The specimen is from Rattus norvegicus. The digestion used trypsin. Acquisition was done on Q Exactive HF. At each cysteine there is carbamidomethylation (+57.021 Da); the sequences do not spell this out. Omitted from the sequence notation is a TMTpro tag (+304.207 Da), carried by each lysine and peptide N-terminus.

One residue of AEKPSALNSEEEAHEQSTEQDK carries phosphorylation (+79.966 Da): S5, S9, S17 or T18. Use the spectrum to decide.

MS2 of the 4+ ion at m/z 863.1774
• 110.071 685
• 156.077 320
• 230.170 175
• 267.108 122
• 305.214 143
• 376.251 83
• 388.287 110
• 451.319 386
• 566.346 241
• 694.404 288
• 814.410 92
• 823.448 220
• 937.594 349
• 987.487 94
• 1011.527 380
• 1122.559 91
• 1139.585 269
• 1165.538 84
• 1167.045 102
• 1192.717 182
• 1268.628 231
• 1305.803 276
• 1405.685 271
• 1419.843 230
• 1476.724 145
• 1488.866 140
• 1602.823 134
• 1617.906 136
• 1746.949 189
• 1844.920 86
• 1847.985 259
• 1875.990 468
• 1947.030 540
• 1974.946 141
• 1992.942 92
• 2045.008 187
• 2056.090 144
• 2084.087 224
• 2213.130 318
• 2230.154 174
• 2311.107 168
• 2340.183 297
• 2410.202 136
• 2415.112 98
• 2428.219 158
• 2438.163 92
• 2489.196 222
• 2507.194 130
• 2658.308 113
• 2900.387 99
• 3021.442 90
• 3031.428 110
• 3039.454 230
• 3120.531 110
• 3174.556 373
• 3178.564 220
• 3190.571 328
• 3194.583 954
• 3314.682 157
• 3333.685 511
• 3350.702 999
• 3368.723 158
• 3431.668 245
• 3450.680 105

Modification site S9, peptide AEKPSALNS[Phospho]EEEAHEQSTEQDK. The site that agrees with b6 at 1192.717, b7 at 1305.803 and b8 at 1419.843 is S9 and not S5. Judged by y6 at 1011.527, y7 at 1139.585 and y9 at 1405.685, the fit is to S9 and not to S17. The observation of y6 at 1011.527, y7 at 1139.585 and y9 at 1405.685 is consistent with S9 and inconsistent with T18.

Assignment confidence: secure, 99%
Ion assignments: 110.07 imm(H) | 267.11 internal HE | 305.21 whole tag | 376.25 b1 | 451.32 y1 | 566.35 y2 | 694.40 y3 | 823.45 y4 | 937.59 b3 | 987.49 b12++ | 1011.53 y6 | 1122.56 y7-NH3 | 1139.59 y7 | 1192.72 b6 | 1268.63 y8 | 1305.80 b7 | 1405.69 y9 | 1419.84 b8 | 1476.72 y10 | 1488.87 b9-H3PO4 | 1617.91 b10-H3PO4 | 1746.95 b11-H3PO4 | 1844.92 b11 | 1875.99 b12-H3PO4 | 1947.03 b13-H3PO4 | 2045.01 b13 | 2084.09 b14-H3PO4 | 2213.13 b15-H3PO4 | 2311.11 b15 | 2415.11 y19-H3PO4 | 2428.22 b17-H3PO4 | 2658.31 b19-H3PO4